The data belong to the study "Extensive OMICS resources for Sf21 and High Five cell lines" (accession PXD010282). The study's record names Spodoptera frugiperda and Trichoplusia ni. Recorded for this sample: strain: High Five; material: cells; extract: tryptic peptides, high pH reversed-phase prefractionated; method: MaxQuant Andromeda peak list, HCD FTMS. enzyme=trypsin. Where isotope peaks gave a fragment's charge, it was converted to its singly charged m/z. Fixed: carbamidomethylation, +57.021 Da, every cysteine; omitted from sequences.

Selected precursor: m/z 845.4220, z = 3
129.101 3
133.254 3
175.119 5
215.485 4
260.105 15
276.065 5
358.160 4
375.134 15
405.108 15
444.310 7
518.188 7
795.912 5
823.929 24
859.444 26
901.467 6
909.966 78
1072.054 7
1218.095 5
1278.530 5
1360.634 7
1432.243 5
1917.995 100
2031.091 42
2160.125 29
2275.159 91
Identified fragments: 175.12 y(1) | 260.11 b(2) | 276.07 internal CD | 358.16 internal DEL | 375.13 b(3) | 405.11 internal CDE | 444.31 y(3) | 823.93 y(16) 2+ | 859.44 y(17) 2+ | 901.47 y(18)-NH3 2+ | 909.97 y(18) 2+ | 1072.05 y(21)-NH3 2+ | 1218.10 y(23) 2+ | 1360.63 y(13)-NH3 | 1918.00 y(19) | 2031.09 y(20) | 2160.13 y(21) | 2275.16 y(22)
Peptide: VCDELVTAGLVSAEGNTTTGDLRR (confidence 90%)
Elemental formula: C103H176N32O40S
Calculated mass: 2533.2442 Da
Share of listed intensity explained: 94%
Bond coverage: 10 of 23
Protein match: Exocyst complex component 5 (LOC113498617, A0A7E5W1L0)
Species: Trichoplusia ni
Observed mass: 2533.244 Da